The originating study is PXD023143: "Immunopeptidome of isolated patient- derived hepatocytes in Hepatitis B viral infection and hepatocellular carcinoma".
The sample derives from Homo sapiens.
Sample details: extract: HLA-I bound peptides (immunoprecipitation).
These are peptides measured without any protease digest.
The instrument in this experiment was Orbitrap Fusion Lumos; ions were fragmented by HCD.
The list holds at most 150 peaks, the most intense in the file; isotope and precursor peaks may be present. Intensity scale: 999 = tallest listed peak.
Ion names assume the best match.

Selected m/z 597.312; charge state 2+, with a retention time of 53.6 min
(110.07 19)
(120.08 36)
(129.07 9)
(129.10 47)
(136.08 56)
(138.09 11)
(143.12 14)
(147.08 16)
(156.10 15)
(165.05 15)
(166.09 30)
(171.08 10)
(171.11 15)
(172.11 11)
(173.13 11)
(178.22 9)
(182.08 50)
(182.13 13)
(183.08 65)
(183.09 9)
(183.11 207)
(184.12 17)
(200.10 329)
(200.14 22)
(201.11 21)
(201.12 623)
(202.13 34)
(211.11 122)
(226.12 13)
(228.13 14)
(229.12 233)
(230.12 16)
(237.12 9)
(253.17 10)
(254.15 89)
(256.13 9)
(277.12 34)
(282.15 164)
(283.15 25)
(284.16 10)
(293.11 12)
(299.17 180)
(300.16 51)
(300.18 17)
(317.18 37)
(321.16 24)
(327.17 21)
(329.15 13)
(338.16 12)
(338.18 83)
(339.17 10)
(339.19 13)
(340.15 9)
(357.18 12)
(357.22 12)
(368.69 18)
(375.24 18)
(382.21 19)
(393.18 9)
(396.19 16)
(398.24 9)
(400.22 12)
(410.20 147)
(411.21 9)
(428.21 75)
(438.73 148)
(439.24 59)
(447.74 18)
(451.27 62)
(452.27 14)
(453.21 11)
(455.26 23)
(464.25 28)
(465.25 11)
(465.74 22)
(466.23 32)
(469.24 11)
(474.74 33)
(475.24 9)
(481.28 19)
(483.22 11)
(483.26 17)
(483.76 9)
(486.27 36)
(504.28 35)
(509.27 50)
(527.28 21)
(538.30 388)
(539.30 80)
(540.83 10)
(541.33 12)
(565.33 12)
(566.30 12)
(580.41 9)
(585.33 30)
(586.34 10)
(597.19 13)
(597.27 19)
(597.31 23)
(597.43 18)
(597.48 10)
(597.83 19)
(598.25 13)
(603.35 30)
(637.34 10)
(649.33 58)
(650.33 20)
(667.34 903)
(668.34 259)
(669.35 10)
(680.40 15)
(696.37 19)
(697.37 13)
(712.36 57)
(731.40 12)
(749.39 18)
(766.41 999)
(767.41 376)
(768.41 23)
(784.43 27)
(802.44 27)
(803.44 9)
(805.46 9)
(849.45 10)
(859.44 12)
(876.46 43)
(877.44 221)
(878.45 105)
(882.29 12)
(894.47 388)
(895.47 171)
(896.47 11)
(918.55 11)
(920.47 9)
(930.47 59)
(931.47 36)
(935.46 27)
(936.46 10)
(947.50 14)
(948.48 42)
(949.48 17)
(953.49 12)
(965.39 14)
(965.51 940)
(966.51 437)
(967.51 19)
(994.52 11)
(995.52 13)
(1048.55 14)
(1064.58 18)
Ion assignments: 766.41 y6; 965.51 y8; 667.34 y5; 201.12 a2; 966.51 y8 13C; 538.30 y4; 894.47 y7; 767.41 y6 13C; 200.10 internal AQ; 668.34 y5 13C; 229.12 b2; 877.44 y7-NH3; 299.17 internal VAQ; 895.47 y7 13C; 282.15 b3-H2O; 438.73 y7-H2O²⁺; 410.20 b4-H2O; 211.11 b2-H2O; 878.45 y7-NH3 13C; 338.18 y2; 539.30 y4 13C; 428.21 b4; 451.27 y3; 439.24 y7-H2O²⁺ 13C; 649.33 y5-H2O; 136.08 immonium Y; 300.16 b3; 509.27 b5-H2O; 182.08 y1; 876.46 y7-H2O; 948.48 y8-NH3; 486.27 internal ESLR; 202.13 a2 13C; 474.74 y8-NH3²⁺; 283.15 b3-H2O 13C; 321.16 y2-NH3; 768.41 y6 13C2; 597.31 precursor²⁺; 200.14 internal QV-CO; 527.28 b5; 201.11 internal AQ 13C; 967.51 y8 13C2; 749.39 y6-NH3; 1064.58 y9; 447.74 y7²⁺; 300.18 internal VAQ 13C; 483.26 y8²⁺; 949.48 y8-NH3 13C; 230.12 b2 13C; 171.11 internal VA; 947.50 y8-H2O; 452.27 y3 13C; 143.12 internal VA-CO; 228.13 internal QV; 339.19 y2 13C; 995.52 b9-NH3; 400.22 a4; 357.22 internal SLR; 357.18 internal QVE; 896.47 y7 13C2; 172.11 internal AQ-CO; 339.17 internal QVE-H2O; 669.35 y5 13C2; 398.24 internal VAQV; 411.21 b4-H2O 13C; 483.76 y8²⁺ 13C; 475.24 y8-NH3²⁺ 13C; 183.09 y1 13C
Best match: EVAQVESLRY (99%)
Formula: C52H84N14O18
Monoisotopic mass: 1192.6088 Da
Bonds covered: 9 of 9
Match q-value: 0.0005
Species: Homo sapiens
Precursor neutral mass: 1192.609 Da
Residues the ladder does not order: none